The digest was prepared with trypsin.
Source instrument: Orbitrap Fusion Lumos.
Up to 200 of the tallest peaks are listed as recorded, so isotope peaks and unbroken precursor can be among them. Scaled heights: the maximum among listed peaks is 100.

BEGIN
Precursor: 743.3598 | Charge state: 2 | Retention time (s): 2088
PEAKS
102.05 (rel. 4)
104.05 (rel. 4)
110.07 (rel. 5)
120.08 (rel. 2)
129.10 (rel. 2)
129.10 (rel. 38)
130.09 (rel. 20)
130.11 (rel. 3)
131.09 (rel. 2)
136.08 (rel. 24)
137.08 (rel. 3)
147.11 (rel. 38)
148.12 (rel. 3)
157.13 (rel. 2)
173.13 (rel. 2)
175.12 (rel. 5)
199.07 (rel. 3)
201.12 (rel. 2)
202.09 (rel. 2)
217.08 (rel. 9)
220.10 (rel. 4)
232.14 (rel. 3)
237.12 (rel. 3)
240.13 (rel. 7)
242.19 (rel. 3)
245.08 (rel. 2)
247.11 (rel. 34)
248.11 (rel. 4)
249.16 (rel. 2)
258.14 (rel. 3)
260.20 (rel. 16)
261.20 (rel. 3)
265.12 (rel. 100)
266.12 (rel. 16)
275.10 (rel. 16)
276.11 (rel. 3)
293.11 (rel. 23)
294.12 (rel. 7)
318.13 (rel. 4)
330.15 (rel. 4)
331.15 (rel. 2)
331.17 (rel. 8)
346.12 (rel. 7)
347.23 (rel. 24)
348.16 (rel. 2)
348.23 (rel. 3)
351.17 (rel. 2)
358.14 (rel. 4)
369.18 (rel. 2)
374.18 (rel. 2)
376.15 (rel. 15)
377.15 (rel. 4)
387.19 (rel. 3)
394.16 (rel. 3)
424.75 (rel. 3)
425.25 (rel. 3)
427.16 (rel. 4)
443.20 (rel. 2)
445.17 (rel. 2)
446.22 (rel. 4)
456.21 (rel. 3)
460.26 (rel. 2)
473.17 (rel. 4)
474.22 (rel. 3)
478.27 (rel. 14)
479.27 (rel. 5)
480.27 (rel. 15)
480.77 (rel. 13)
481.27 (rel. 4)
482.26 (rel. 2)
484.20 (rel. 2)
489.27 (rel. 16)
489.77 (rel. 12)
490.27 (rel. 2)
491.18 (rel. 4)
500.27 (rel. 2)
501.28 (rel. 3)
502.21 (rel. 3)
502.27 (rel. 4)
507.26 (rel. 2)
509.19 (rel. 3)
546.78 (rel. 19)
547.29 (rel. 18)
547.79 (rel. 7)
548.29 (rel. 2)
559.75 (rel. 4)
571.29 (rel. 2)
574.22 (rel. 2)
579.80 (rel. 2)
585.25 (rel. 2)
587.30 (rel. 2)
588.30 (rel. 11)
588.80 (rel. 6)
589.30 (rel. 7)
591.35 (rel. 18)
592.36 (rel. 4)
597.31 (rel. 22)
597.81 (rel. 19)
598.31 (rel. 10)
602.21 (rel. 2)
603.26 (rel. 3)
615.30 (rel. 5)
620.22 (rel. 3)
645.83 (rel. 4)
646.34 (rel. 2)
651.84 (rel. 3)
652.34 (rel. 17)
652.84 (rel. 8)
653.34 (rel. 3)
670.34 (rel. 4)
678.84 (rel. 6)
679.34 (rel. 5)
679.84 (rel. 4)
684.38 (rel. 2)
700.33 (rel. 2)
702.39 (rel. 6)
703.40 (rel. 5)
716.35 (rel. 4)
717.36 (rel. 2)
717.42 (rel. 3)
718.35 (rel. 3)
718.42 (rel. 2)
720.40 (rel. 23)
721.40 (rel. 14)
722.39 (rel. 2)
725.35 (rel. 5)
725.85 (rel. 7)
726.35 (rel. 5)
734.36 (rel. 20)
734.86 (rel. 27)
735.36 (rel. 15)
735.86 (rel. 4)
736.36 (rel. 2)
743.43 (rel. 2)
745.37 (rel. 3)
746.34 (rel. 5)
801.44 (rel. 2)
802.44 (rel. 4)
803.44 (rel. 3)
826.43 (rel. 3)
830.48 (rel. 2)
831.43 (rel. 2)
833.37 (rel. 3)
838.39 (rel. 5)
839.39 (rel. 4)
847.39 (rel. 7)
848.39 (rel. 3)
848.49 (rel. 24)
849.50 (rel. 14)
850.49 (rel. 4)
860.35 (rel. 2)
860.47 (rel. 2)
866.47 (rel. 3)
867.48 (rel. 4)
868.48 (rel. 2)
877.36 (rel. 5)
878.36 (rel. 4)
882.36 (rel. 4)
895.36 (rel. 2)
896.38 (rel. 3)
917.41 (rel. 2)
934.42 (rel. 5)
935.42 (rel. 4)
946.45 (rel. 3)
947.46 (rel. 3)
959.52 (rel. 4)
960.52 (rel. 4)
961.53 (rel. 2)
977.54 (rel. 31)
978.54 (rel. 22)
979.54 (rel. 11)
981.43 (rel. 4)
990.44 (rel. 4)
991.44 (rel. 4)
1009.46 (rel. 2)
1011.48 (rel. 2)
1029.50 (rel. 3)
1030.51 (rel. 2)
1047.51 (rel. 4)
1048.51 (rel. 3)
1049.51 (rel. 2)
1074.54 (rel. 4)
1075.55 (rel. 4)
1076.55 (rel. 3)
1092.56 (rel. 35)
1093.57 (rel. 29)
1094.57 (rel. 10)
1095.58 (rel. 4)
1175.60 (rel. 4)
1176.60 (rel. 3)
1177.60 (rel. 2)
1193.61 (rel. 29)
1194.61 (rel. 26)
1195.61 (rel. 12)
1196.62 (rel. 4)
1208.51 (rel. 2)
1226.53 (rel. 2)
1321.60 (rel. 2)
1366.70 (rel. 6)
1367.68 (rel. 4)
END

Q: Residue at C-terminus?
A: Lysine [K].

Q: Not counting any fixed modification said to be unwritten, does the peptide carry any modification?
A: Yes, list deamidation on N4.

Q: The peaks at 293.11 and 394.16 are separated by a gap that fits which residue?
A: Difference 101.05, in line with threonine (T) (residue mass 101.05).

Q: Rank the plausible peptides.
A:
1) EYTN[+0.9840]EKELMSLK (0.99)

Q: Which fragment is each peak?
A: 147.11 -> y1, 260.20 -> y2, 347.23 -> y3, 478.27 -> y4, 591.35 -> y5, 720.40 -> y6, 848.49 -> y7, 424.75 -> y7^2, 977.54 -> y8, 489.27 -> y8^2, 1092.56 -> y9, 546.78 -> y9^2, 1193.61 -> y10, 597.31 -> y10^2, 678.84 -> y11^2, 293.11 -> b2, 394.16 -> b3, 509.19 -> b4, 895.36 -> b7, 1226.53 -> b10, 129.10 -> y1-H2O, 130.09 -> y1-NH3, 242.19 -> y2-H2O, 460.26 -> y4-H2O, 702.39 -> y6-H2O, 830.48 -> y7-H2O, 959.52 -> y8-H2O, 480.27 -> y8-H2O^2, 1074.54 -> y9-H2O, 1175.60 -> y10-H2O, 588.30 -> y10-H2O^2, 275.10 -> b2-H2O, 376.15 -> b3-H2O, 491.18 -> b4-H2O, 620.22 -> b5-H2O, 877.36 -> b7-H2O, 990.44 -> b8-H2O, 1208.51 -> b10-H2O, 1321.60 -> b11-H2O, 102.05 -> a1, 265.12 -> a2, 734.36 -> precursor-H2O^2, 173.13 -> int. SL-CO, 199.07 -> int. TN[+0.9840]-H2O, 201.12 -> int. SL, 217.08 -> int. TN[+0.9840], 240.13 -> int. EK-H2O, 245.08 -> int. N[+0.9840]E, 258.14 -> int. EK, 346.12 -> int. TN[+0.9840]E, 369.18 -> int. EKE-H2O, 374.18 -> int. ELM, 387.19 -> int. EKE, 474.22 -> int. TN[+0.9840]EK, 500.27 -> int. EKEL, 502.21 -> int. N[+0.9840]EKE, 502.27 -> int. KELM, 104.05 -> M immonium, 136.08 -> Y immonium, 130.11 -> y1-H2O+i, 131.09 -> y1-NH3+i, 137.08 -> Y immonium+i, 148.12 -> y1+i, 261.20 -> y2+i, 266.12 -> a2+i, 276.11 -> b2-H2O+i, 294.12 -> b2+i, 348.23 -> y3+i, 377.15 -> b3-H2O+i, 425.25 -> y7^2+i, 479.27 -> y4+i, 480.77 -> y8-H2O^2+i, 481.27 -> y8-H2O^2+2i, 489.77 -> y8^2+i, 490.27 -> y8^2+2i, 547.29 -> y9^2+i, 547.79 -> y9^2+2i, 548.29 -> y9^2+3i, 588.80 -> y10-H2O^2+i, 589.30 -> y10-H2O^2+2i, 592.36 -> y5+i, 597.81 -> y10^2+i, 598.31 -> y10^2+2i, 679.34 -> y11^2+i, 679.84 -> y11^2+2i, 703.40 -> y6-H2O+i, 721.40 -> y6+i, 734.86 -> precursor-H2O^2+i, 735.36 -> precursor-H2O^2+2i, 735.86 -> precursor-H2O^2+3i, 849.50 -> y7+i, 850.49 -> y7+2i, 878.36 -> b7-H2O+i, 960.52 -> y8-H2O+i, 961.53 -> y8-H2O+2i, 978.54 -> y8+i, 979.54 -> y8+2i, 991.44 -> b8-H2O+i, 1075.55 -> y9-H2O+i, 1076.55 -> y9-H2O+2i, 1093.57 -> y9+i, 1094.57 -> y9+2i, 1095.58 -> y9+3i, 1176.60 -> y10-H2O+i, 1177.60 -> y10-H2O+2i, 1194.61 -> y10+i, 1195.61 -> y10+2i, 1196.62 -> y10+3i

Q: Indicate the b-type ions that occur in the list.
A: b2, b3, b4, b7 and b10.

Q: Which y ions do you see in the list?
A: y1, y2, y3, y4, y5, y6, y7, y8, y9, y10 and y11.

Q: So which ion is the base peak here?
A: The peak at m/z 265.12 is a2: the first 2 residues (EY), charge 1+, minus CO.